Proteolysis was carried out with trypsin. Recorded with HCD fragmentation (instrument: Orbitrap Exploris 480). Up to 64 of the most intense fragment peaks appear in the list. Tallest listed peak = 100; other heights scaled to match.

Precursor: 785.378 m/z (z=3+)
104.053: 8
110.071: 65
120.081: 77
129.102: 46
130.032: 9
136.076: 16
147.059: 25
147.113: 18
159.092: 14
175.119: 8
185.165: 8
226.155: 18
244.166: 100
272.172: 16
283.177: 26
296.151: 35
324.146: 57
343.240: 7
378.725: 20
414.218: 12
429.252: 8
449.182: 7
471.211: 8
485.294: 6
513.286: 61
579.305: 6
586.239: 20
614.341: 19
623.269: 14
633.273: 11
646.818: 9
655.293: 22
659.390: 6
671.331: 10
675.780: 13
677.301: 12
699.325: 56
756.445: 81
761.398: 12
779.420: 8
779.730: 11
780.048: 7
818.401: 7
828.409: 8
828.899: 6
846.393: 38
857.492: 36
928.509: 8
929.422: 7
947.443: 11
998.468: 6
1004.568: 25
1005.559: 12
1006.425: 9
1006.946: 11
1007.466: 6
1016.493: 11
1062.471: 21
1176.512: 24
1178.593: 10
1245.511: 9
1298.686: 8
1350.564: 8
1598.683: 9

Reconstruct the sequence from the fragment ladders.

In neutral form, the 3+ precursor at m/z 785.378 has a mass of 2353.112 Da.

y series read C-terminus first; origin at water plus a proton (19.018):
y1 147.113: +128.095 = K
y2 244.166: +97.053 = P
y3 343.240: +99.074 = V
y? 659.390: +316.150 = a gap, left open
y? 756.445: +97.055 = P
y? 857.492: +101.047 = T
y? 1004.568: +147.076 = F
Subtract the last y ion from the whole peptide (MH+): 1349.55 = a gap, left open

b series | from N-terminus | start H+ (1.007):
b2 324.146: +323.139 = a gap (could be H + W, in either order)
b3 471.211: +147.065 = F
b4 586.239: +115.028 = D
b5 699.325: +113.086 = L/I
b6 846.393: +147.068 = F
b7 947.443: +101.050 = T
b8 1062.471: +115.028 = D
b9 1176.512: +114.041 = N
b? 1350.564: +174.052 = a gap (could be A + C, or S + S, in either order)
b? 1598.683: +248.119 = a gap (could be F + T, in either order)

Reading, N- to C-terminus: <323.139>FDLFTDN<174.052>FTP<316.150>VPK (unresolved stretches are given as masses). Leu and Ile weigh the same, so both are written L.

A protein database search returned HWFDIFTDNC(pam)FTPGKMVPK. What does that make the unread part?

Gap 323.139 -> HW (323.138)
Gap 174.052 -> C(pam) (174.046)
Gap 316.150 -> GKM (316.157)
Whole peptide: calculated 2353.102 Da, measured 2353.112.

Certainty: strong
Peak annotations: immonium M at 104.053, immonium H at 110.071, immonium F at 120.081, y(1)-H2O at 129.102, y(1) at 147.113, immonium W at 159.092, y(2)-H2O at 226.155, y(2) at 244.166, int. PGK at 283.177, a(2) at 296.151, b(2) at 324.146, y(3) at 343.240, y(7)(2+) at 378.725, int. PGKM at 414.218, y(8)(2+) at 429.252, int. WFD at 449.182, b(3) at 471.211, int. PGKMV at 513.286, b(4) at 586.239, y(11)(2+) at 646.818, y(6) at 659.390, a(5) at 671.331, b(10)(2+) at 675.780, b(5) at 699.325, y(7) at 756.445, a(6) at 818.401, y(14)(2+) at 828.409, b(6) at 846.393, y(8) at 857.492, b(7)-H2O at 929.422, b(7) at 947.443, y(9) at 1004.568, y(17)-NH3(2+) at 1007.466, b(8) at 1062.471, b(9) at 1176.512, y(10) at 1178.593, b(10) at 1350.564, b(12) at 1598.683